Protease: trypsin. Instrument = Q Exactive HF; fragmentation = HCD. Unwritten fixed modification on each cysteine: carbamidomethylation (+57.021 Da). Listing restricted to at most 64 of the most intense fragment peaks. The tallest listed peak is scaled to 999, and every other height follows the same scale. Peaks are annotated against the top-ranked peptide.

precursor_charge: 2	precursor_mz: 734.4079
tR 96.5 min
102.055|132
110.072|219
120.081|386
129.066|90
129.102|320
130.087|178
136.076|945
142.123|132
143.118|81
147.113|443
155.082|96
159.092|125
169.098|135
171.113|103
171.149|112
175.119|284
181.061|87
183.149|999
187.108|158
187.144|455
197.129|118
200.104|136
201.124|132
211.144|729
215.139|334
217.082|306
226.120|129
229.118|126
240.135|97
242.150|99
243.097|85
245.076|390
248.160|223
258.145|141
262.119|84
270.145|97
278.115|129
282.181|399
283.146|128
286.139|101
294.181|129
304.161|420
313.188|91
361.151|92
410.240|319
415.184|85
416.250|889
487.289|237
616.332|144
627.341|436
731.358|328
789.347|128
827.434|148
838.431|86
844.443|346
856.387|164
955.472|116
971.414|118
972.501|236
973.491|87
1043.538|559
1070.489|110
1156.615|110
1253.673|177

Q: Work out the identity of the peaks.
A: 416.250: y4; 1043.538: y10; 187.144: a2; 147.113: y1; 627.341: y12²⁺; 282.181: internal-PLA; 844.443: y8; 215.139: b2; 731.358: y7; 129.102: y1-H2O; 410.240: internal-PLAQ; 487.289: y5; 972.501: y9; 248.160: y2; 130.087: y1-NH3; 1253.673: y12; 616.332: y6; 102.055: imm. E; 294.181: b3-H2O; 197.129: b2-H2O; 955.472: y9-NH3; 1156.615: y11; 270.145: internal-PAT; 240.135: internal-APA; 313.188: internal-LAQ

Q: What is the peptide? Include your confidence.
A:
1) ITPLAQIDEAPATK - 99%